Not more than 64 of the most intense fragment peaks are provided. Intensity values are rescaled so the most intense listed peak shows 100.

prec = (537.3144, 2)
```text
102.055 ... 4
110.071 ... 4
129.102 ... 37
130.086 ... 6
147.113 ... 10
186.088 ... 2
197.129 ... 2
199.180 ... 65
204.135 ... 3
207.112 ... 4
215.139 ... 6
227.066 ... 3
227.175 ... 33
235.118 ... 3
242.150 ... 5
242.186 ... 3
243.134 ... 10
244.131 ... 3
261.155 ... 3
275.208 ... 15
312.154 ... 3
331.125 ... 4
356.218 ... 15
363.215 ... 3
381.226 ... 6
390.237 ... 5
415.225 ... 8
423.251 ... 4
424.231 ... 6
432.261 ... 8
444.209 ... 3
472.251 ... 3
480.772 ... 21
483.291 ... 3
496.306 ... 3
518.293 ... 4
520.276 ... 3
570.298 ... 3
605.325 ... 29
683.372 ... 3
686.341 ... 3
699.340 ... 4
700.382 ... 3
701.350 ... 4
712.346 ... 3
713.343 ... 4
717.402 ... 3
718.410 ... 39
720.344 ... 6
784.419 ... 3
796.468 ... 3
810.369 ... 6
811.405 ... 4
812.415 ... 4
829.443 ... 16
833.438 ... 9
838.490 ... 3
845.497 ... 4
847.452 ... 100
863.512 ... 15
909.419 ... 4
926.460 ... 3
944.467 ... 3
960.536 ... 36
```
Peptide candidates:
- ILELSQDKK [confident]
Mods: none | Matched intensity: 74% | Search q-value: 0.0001 | Protein match: Uncharacterized protein (Amuc_2112, B2UPP3) | Protein's organism: Akkermansia muciniphila
What each peak is:
```text
102.055 ... 4 Imm-E
110.071 ... 4 n/a
129.102 ... 37 y1-18
130.086 ... 6 y1-17
147.113 ... 10 y1
186.088 ... 2 n/a
197.129 ... 2 n/a
199.180 ... 65 a2
204.135 ... 3 n/a
207.112 ... 4 n/a
215.139 ... 6 internal LE-28
227.066 ... 3 n/a
227.175 ... 33 b2
235.118 ... 3 n/a
242.150 ... 5 n/a
242.186 ... 3 n/a
243.134 ... 10 internal LE
244.131 ... 3 internal DK
261.155 ... 3 n/a
275.208 ... 15 y2
312.154 ... 3 n/a
331.125 ... 4 internal SQD
356.218 ... 15 b3
363.215 ... 3 n/a
381.226 ... 6 n/a
390.237 ... 5 y3
415.225 ... 8 y7-18(2+)
423.251 ... 4 n/a
424.231 ... 6 y7(2+)
432.261 ... 8 n/a
444.209 ... 3 internal LSQD
472.251 ... 3 n/a
480.772 ... 21 y8(2+)
483.291 ... 3 n/a
496.306 ... 3 n/a
518.293 ... 4 y4
520.276 ... 3 n/a
570.298 ... 3 n/a
605.325 ... 29 y5
683.372 ... 3 n/a
686.341 ... 3 n/a
699.340 ... 4 n/a
700.382 ... 3 n/a
701.350 ... 4 n/a
712.346 ... 3 n/a
713.343 ... 4 n/a
717.402 ... 3 n/a
718.410 ... 39 y6
720.344 ... 6 n/a
784.419 ... 3 n/a
796.468 ... 3 n/a
810.369 ... 6 n/a
811.405 ... 4 n/a
812.415 ... 4 n/a
829.443 ... 16 y7-18
833.438 ... 9 n/a
838.490 ... 3 n/a
845.497 ... 4 n/a
847.452 ... 100 y7
863.512 ... 15 n/a
909.419 ... 4 n/a
926.460 ... 3 n/a
944.467 ... 3 n/a
960.536 ... 36 y8
```

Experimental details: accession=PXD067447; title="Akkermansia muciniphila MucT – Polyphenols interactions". Taxonomy: Akkermansia muciniphila ATCC BAA-835. Experimental condition: strain: MucT (ATCC BAA-835); material: cells; medium: basal medium; treatment: vehicle control; time: 12 h. Digestion protease: trypsin. Instrument = Orbitrap Exploris 480; fragmentation = HCD.